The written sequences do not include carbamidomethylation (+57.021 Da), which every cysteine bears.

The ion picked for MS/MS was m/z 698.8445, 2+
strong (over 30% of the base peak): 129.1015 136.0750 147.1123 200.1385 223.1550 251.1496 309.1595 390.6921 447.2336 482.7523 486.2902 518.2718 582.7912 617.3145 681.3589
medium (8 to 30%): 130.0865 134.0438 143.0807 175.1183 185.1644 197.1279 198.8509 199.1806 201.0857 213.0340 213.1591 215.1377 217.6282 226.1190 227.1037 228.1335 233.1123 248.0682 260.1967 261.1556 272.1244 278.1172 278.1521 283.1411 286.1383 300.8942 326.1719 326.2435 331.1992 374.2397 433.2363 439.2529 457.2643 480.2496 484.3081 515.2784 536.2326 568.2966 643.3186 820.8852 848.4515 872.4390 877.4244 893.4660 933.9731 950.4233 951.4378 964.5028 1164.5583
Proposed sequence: HLATGHYLAAEVD
Reliability: near certain, 99%
Next best: nothing close
Formula: C62H93N17O20 | Error: -2.7 ppm | Protein match: Inositol 1,4,5-trisphosphate-gated calcium channel ITPR1 (ITPR1, Q14643) | Residues: 307-319 | Precursor neutral mass: 1395.674 Da | Peptide ends: one end was not made by the enzyme | Order not shown by the fragments: H1-L2, A3-G5
Fragment ions: y1 = 134.0438; Imm-Y = 136.0750; int(AA) = 143.0807; int(AE) = 201.0857; a2 = 223.1550; y2 = 233.1123; b2 = 251.1496; int(AAE) = 272.1244; b6^2 = 309.1595; b7^2 = 390.6921; b8^2 = 447.2336; b5 = 480.2496; b9^2 = 482.7523; b10^2 = 518.2718; b11^2 = 582.7912; b6 = 617.3145; b8 = 893.4660; b9 = 964.5028

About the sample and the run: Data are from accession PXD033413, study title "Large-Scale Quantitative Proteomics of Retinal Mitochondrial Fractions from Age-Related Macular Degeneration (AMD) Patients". Source organism: Homo sapiens. Sample conditions: material: retinal pigment epithelium, organelle-enriched fraction; clinical group: early AMD (Minnesota Grading System stage 2). Cleaved with trypsin. Instrument | Orbitrap Fusion Lumos.